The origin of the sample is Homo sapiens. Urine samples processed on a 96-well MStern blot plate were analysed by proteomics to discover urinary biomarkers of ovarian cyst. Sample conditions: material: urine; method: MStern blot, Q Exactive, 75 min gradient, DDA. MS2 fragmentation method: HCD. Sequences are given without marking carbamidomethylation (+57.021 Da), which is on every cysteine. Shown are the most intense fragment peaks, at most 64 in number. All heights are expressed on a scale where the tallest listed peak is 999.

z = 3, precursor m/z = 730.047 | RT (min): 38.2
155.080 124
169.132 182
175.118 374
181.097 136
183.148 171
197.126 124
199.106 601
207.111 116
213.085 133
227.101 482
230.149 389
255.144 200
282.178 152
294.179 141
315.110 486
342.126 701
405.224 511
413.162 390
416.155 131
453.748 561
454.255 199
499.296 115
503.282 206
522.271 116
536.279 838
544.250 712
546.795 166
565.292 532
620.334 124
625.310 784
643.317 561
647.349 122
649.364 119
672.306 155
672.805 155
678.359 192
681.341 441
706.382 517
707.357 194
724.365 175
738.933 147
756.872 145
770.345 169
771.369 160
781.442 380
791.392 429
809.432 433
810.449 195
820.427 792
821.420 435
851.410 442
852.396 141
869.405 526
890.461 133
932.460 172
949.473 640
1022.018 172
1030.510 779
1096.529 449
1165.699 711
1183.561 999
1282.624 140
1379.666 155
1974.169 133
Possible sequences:
1. KPVRCPAPVSFENGIYTPR 0.99
Modifications: only the fixed ones
Chemical formula: C98H154N28O27S
Intensity explained: 49%
Backbone bonds with an ion: 12 of 18
From protein: Complement C2 (C2, P06681)
Protein positions: 85-103
Observed mass: 2187.119 Da
Order taken from the database: P2-V3, R4-A7, Y16-P18
Fragment matches: {"y10": 1183.561, "y4": 536.279, "y7": 820.427, "y18^2+": 1030.510, "y8": 949.473, "int TP": 199.106, "b8^2+": 453.748, "y6": 706.382, "b7^2+": 405.224, "y9": 1096.529, "y12-H2O^2+": 681.341, "b7": 809.432, "a7": 781.442, "y1": 175.118, "b9^2+": 503.282, "y2-NH3": 255.144, "int PV-CO": 169.132, "precursor-NH3^3+": 724.365, "y16^2+": 932.460, "y18-NH3^2+": 1022.018, "b10^2+": 546.795, "y12": 1379.666, "y11": 1282.624, "int TP-H2O": 181.097, "b11^2+": 620.334, "int PV": 197.126, "y5": 649.364}